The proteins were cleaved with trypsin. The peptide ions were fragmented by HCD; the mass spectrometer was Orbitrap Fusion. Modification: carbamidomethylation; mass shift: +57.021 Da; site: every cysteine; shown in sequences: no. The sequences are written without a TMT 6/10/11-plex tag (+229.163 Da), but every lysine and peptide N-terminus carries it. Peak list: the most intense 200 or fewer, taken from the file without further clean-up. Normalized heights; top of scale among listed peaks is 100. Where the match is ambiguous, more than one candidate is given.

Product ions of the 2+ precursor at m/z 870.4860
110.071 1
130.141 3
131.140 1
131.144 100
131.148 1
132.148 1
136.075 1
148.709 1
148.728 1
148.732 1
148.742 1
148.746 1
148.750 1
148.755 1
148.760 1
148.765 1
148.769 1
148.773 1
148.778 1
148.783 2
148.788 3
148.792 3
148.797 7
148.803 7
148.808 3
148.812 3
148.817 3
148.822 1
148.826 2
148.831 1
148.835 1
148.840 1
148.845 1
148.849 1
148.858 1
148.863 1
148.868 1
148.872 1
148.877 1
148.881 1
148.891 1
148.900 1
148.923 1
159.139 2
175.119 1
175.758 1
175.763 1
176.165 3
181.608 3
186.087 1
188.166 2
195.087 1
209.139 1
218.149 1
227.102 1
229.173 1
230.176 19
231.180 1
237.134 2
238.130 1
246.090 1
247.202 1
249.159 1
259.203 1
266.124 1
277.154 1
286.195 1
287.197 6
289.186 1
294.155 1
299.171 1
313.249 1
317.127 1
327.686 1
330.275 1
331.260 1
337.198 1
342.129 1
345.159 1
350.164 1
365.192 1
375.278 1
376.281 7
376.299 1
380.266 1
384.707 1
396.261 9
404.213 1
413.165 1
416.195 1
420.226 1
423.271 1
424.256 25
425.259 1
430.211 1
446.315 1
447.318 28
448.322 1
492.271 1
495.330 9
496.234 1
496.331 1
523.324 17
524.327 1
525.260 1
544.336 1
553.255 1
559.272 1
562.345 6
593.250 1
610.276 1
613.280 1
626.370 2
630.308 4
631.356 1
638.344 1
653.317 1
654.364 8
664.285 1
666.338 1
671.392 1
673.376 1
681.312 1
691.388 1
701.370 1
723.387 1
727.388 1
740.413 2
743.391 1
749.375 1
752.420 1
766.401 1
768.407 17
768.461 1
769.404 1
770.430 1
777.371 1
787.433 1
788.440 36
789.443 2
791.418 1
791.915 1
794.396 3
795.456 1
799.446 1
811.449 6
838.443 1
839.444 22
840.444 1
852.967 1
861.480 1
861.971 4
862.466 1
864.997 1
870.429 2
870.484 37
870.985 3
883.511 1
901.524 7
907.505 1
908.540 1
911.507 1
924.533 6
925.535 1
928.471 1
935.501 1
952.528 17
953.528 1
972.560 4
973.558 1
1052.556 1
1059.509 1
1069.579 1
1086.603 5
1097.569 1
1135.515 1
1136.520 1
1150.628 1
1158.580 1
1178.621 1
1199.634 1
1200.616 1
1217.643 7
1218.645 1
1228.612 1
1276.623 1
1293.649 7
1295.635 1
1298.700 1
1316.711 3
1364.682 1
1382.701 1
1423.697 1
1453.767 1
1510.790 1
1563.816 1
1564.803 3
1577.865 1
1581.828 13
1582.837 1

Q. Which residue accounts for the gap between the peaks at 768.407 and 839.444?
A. It works out to 71.037, which fits alanine (A) (residue mass 71.037).

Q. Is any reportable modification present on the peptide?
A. No, there is none to report.

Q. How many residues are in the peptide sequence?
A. It contains 12 residues.

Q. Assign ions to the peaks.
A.
376.281: y1
447.318: y2
562.345: y3
691.388: y4
788.440: y5
901.524: y6
972.560: y7
1086.603: y8
1217.643: y9
1316.711: y10
1453.767: y11
727.388: y11++
287.197: b1
424.256: b2
523.324: b3
654.364: b4
768.407: b5
839.444: b6
420.226: b6++
952.528: b7
1178.621: b9
1293.649: b10
1364.682: b11
544.336: y3-H2O
673.376: y4-H2O
770.430: y5-H2O
883.511: y6-H2O
1069.579: y8-NH3
1199.634: y9-H2O
1200.616: y9-NH3
1298.700: y10-H2O
935.501: b7-NH3
1276.623: b10-NH3
259.203: a1
396.261: a2
495.330: a3
626.370: a4
740.413: a5
811.449: a6
924.533: a7
1150.628: a9
861.480: prec-H2O++
861.971: prec-NH3++
870.484: prec++
186.087: int(NA)
209.139: int(HV-CO)
227.102: int(PE)
237.134: int(HV)
246.090: int(MN)
299.171: int(NAL)
317.127: int(MNA)
342.129: int(PED)
345.159: int(VMN)
110.071: Imm-H
130.141: reporter
131.140: reporter
131.144: reporter
131.148: reporter
132.148: reporter iso1
425.259: b2 iso1
448.322: y2 iso1
496.331: a3 iso1
524.327: b3 iso1
769.404: b5 iso1
789.443: y5 iso1
840.444: b6 iso1
862.466: prec-NH3++ iso1
870.985: prec++ iso1
925.535: a7 iso1
953.528: b7 iso1
973.558: y7 iso1
1218.645: y9 iso1

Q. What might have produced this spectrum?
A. GHVMNALPEDAK
Match confidence: secure

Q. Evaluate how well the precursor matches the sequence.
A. The m/z calculates to 870.4794, so the error is +7.6 ppm.

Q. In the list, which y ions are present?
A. y1, y2, y3, y4, y5, y6, y7, y8, y9, y10 and y11.

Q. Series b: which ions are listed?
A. b1, b2, b3, b4, b5, b6, b7, b9, b10 and b11.